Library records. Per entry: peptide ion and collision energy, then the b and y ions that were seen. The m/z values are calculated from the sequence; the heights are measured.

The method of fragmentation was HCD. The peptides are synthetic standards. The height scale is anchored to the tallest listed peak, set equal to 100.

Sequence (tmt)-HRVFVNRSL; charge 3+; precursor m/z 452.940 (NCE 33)
110.071[10%] "imm(H)"
132.102[33%] "y1"
219.134[28%] "y2"
262.169[70%] "b2(2+)"
311.703[12%] "b3(2+)"
367.229[28%] "b1"
375.235[13%] "y3"
385.237[33%] "b4(2+)"
434.771[35%] "b5(2+)"
489.278[72%] "y4"
491.793[70%] "b6(2+)"
495.796[20%] "y8(2+)"
588.346[92%] "y5"
735.415[100%] "y6"
834.483[53%] "y7"

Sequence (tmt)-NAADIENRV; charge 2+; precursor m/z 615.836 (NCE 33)
274.187[3%] "y2"
344.213[19%] "b1"
388.230[60%] "y3"
415.250[13%] "b2"
486.287[9%] "b3"
517.273[4%] "y4"
557.296[28%] "b8(2+)"
601.314[100%] "b4"
630.357[61%] "y5"
714.398[16%] "b5"
745.384[3%] "y6"
816.421[5%] "y7"
843.441[26%] "b6"
887.458[6%] "y8"
957.484[3%] "b7"

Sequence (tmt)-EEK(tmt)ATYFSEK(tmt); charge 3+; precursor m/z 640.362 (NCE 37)
359.213[35%] "b1"
376.276[50%] "y1"
423.260[47%] "b3(2+)"
458.779[25%] "b4(2+)"
488.255[31%] "b2"
505.318[32%] "y2"
509.303[95%] "b5(2+)"
590.834[51%] "b6(2+)"
592.350[78%] "y3"
664.369[29%] "b7(2+)"
707.885[37%] "b8(2+)"
716.416[49%] "y8(2+)"
739.419[100%] "y4"
772.406[48%] "b9(2+)"
780.937[42%] "y9(2+)"
902.482[80%] "y5"
1003.530[56%] "y6"
1074.567[32%] "y7"

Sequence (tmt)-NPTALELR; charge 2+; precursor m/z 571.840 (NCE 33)
175.119[51%] "y1"
288.203[100%] "y2"
344.213[76%] "b1"
417.246[2%] "y3"
441.266[2%] "b2"
530.330[3%] "y4"
542.314[9%] "b3"
601.367[4%] "y5"
613.351[32%] "b4"
702.414[4%] "y6"
726.435[26%] "b5"
799.467[57%] "y7"
855.477[62%] "b6"
968.561[9%] "b7"

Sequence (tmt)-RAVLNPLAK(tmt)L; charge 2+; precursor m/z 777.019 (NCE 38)
386.271[61%] "b1"
392.256[7%] "b5(2+)"
440.782[9%] "b6(2+)"
457.308[16%] "b2"
489.360[53%] "y2"
497.324[12%] "b7(2+)"
532.843[5%] "b8(2+)"
556.377[9%] "b3"
560.397[51%] "y3"
669.461[15%] "b4"
673.481[8%] "y4"
711.471[100%] "b9(2+)"
770.534[76%] "y5"
783.504[52%] "b5"
884.577[30%] "y6"
993.641[11%] "b7"
997.661[19%] "y7"
1064.678[26%] "b8"
1096.729[17%] "y8"
1167.766[31%] "y9"

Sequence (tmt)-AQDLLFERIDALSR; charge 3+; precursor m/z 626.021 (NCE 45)
175.119[38%] "y1"
262.151[7%] "y2"
301.207[14%] "b1"
375.235[4%] "y3"
415.746[6%] "y7(2+)"
429.266[14%] "b2"
446.272[57%] "y4"
480.267[1%] "y8(2+)"
544.293[100%] "b3"
553.801[2%] "y9(2+)"
561.299[14%] "y5"
601.840[4%] "b8(2+)"
610.343[2%] "y10(2+)"
657.377[39%] "b4"
658.382[14%] "b9(2+)"
666.885[16%] "y11(2+)"
674.383[12%] "y6"
715.896[31%] "b10(2+)"
724.399[1%] "y12(2+)"
751.414[4%] "b11(2+)"
770.461[23%] "b5"
807.956[1%] "b12(2+)"
851.472[2%] "b13(2+)"
917.529[4%] "b6"
959.527[1%] "y8"
1046.572[6%] "b7"
1202.673[6%] "b8"
1430.784[1%] "b10"

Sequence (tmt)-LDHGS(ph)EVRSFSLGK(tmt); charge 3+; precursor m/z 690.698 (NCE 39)
343.254[21%] "b1"
376.276[29%] "y1"
433.297[37%] "y2"
458.281[100%] "b2"
512.311[4%] "y7(2+)"
546.381[18%] "y3"
561.845[81%] "y8(2+)"
595.340[9%] "b3"
626.367[11%] "y9(2+)"
633.413[22%] "y4"
652.362[83%] "b4"
780.482[9%] "y5"
867.514[18%] "y6"

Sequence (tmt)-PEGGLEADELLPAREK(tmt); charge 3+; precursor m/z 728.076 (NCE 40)
327.223[2%] "b1"
331.213[2%] "y3(2+)"
376.276[40%] "y1"
415.258[36%] "y5(2+)"
456.266[42%] "b2"
471.800[10%] "y6(2+)"
505.318[28%] "y2"
513.287[14%] "b3"
528.342[35%] "y7(2+)"
570.308[42%] "b4"
592.864[70%] "y8(2+)"
650.377[5%] "y9(2+)"
661.419[5%] "y3"
683.393[51%] "b5"
685.896[15%] "y10(2+)"
732.457[5%] "y4"
750.417[6%] "y11(2+)"
806.959[4%] "y12(2+)"
829.509[81%] "y5"
835.470[5%] "y13(2+)"
839.454[4%] "b14(2+)"
863.980[22%] "y14(2+)"
883.472[21%] "b7"
903.975[2%] "b15(2+)"
928.502[7%] "y15(2+)"
942.593[22%] "y6"
998.499[100%] "b8"
1055.677[17%] "y7"
1127.542[83%] "b9"
1184.720[30%] "y8"
1240.626[25%] "b10"
1299.747[15%] "y9"
1353.710[12%] "b11"
1370.784[21%] "y10"
1499.827[12%] "y11"
1612.911[4%] "y12"
1669.932[5%] "y13"
1726.954[9%] "y14"
1855.996[5%] "y15"